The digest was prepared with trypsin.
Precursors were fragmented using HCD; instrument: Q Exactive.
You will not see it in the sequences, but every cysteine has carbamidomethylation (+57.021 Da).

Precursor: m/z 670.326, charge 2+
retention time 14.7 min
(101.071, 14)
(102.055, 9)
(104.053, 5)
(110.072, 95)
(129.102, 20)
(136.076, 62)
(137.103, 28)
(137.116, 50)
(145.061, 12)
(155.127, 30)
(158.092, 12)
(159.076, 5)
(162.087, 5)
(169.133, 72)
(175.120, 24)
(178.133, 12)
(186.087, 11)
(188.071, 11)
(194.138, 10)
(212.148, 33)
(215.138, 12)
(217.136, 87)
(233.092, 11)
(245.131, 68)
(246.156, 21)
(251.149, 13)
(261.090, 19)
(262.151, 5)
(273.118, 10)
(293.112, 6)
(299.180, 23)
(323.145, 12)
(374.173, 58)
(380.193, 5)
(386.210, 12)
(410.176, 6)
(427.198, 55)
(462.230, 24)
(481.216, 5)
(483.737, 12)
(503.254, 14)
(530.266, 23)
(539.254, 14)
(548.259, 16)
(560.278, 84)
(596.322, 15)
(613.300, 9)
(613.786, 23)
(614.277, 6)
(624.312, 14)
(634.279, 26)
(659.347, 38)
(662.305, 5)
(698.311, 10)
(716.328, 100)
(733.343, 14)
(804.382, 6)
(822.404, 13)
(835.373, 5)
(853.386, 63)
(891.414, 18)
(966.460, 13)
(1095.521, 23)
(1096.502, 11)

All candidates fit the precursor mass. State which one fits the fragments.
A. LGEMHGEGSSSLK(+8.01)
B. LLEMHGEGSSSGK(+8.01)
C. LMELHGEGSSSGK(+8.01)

C: LMELHGEGSSSGK(+8.01). Count of matched b and y ions: 2 for A, 10 for B and 16 for C.

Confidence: 99%
Fragment ions:
102.055 → imm. E
104.053 → imm. M
110.072 → imm. H
137.116 → y1-H2O
145.061 → internal GS
155.127 → y1
194.138 → y2-H2O
212.148 → y2
217.136 → a2
233.092 → internal ME-CO
245.131 → b2
251.149 → internal LH
261.090 → internal ME
299.180 → y3
374.173 → b3
380.193 → internal ELH
386.210 → y4
427.198 → y9++
483.737 → y10++
530.266 → y6
539.254 → y11-H2O++
548.259 → y11++
596.322 → a5
613.786 → y12++
624.312 → b5
698.311 → y8-H2O
716.328 → y8
835.373 → y9-H2O
853.386 → y9
966.460 → y10
1095.521 → y11